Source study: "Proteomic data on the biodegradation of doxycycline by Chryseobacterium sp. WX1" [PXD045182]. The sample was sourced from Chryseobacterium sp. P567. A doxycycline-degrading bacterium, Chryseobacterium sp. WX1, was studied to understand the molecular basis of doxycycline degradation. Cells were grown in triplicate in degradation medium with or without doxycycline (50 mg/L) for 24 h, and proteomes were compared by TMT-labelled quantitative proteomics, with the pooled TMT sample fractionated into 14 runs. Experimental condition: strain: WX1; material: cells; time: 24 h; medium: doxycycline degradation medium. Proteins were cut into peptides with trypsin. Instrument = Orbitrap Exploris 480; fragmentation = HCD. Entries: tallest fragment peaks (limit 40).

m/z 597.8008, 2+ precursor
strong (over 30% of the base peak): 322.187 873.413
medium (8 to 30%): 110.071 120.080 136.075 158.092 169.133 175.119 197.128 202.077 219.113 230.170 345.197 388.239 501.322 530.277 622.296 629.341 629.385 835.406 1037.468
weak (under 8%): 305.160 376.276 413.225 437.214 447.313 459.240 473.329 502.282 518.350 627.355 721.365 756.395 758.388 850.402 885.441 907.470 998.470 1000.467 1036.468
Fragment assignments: 322.187 -> y2, 873.413 -> b6, 175.119 -> y1, 530.277 -> b3, 230.170 -> intact tag, 120.080 -> immonium F, 345.197 -> b1, 158.092 -> y1-NH3, 629.341 -> b4, 850.402 -> y7, 305.160 -> y2-NH3, 758.388 -> b5, 459.240 -> b2, 502.282 -> a3, 437.214 -> y3
Likeliest peptide: [TMT6plex]-DNAVEDFR
P(correct): 0.99
Other possibilities: n/a
Modified residues: a TMT 6/10/11-plex tag on the N-terminus
Calculated mass: 1193.5880 Da
Mass error: -0.8 ppm
Share of listed intensity explained: 53%
Cleavages seen: 7 of 7
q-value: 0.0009
Precursor neutral mass: 1193.587 Da
Residues whose order the peaks leave open: none